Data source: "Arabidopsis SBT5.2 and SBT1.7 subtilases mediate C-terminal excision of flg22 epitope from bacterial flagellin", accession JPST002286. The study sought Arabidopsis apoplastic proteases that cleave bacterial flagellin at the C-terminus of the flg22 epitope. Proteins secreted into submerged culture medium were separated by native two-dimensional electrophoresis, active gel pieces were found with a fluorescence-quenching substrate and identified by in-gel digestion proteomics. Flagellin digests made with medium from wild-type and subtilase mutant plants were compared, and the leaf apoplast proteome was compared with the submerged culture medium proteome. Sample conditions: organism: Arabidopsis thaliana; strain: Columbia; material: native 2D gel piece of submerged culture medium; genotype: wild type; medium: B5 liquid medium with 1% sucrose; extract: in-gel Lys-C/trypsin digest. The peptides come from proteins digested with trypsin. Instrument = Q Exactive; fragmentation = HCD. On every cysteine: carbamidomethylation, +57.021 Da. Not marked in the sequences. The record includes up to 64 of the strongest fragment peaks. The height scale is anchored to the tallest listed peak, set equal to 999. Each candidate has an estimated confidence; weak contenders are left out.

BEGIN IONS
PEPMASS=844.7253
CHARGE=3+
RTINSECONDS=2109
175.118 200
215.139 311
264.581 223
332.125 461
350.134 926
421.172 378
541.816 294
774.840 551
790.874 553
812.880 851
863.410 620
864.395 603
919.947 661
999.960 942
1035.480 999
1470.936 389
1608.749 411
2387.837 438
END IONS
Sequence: FSDLACITPFAGWFGSEEEGRR - 0.90
Share of listed intensity explained: 65%; Bond coverage: 7 of 21; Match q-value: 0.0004
Ion assignments: {"y1": 175.118, "internal IT": 215.139, "b3-H2O": 332.125, "b3": 350.134, "internal FGSE": 421.172, "y14^2+": 812.880, "y15^2+": 863.410, "y16^2+": 919.947, "y17^2+": 999.960, "y18^2+": 1035.480}